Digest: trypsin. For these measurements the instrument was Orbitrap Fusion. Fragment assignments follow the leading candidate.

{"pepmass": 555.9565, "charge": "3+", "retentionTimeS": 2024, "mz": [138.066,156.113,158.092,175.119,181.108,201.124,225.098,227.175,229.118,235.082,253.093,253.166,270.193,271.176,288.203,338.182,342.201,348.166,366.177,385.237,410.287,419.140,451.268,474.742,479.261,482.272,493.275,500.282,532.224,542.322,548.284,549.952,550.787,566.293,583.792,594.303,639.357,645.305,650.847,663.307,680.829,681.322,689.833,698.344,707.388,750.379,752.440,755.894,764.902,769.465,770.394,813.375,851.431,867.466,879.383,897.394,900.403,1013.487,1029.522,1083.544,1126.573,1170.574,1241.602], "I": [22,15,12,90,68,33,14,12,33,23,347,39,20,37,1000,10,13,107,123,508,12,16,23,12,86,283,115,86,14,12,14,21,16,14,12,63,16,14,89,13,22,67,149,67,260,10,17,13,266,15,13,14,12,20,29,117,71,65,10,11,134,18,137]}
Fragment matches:
| m/z | ion |
|---|---|
| 175.12 | y1 +R |
| 288.20 | y2 +L |
| 500.28 | y4 +PD |
| 769.47 | y6 +LR |
| 385.24 | y6(2+) |
| 493.28 | y8(2+) +TD |
| 550.79 | y9(2+) +D |
| 594.30 | y10(2+) +S |
| 650.85 | y11(2+) +L |
| 707.39 | y12(2+) +L |
| 764.90 | y13(2+) +D |
| 253.09 | b2 +HD |
| 366.18 | b3 +L |
| 479.26 | b4 +L |
| 566.29 | b5 +S |
| 681.32 | b6 +D |
| 897.39 | b8 +TD |
| 583.79 | b10(2+) +LR |
| 689.83 | b12(2+) +PD |
| 158.09 | y1-NH3 |
| 270.19 | y2-H2O |
| 271.18 | y2-NH3 |
| 482.27 | y4-H2O |
| 639.36 | y5-NH3 |
| 752.44 | y6-NH3 |
| 867.47 | y7-NH3 |
| 1083.54 | y9-NH3 |
| 1170.57 | y10-NH3 |
| 755.89 | y13-H2O(2+) |
| 235.08 | b2-H2O |
| 348.17 | b3-H2O |
| 548.28 | b5-H2O |
| 663.31 | b6-H2O |
| 879.38 | b8-H2O |
| 680.83 | b12-H2O(2+) |
| 225.10 | a2 |
| 338.18 | a3 |
| 451.27 | a4 |
| 549.95 | precursor-H2O(3+) |
| 201.12 | internal LS |
| 227.18 | internal LL |
| 229.12 | internal DL |
| 342.20 | internal DLL |
| 419.14 | internal SDTD |
Proposed peptide: HDLLSDTDLRPDLR
Assignment confidence: 99%
Modified residues: none; Molecular formula: C70H116N22O25; Calculated mass: 1664.8482 Da; Mass error: -0.3 ppm; Matched intensity: 85%; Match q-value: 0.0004; Order not shown by the fragments: T7-D8, L9-R10, P11-D12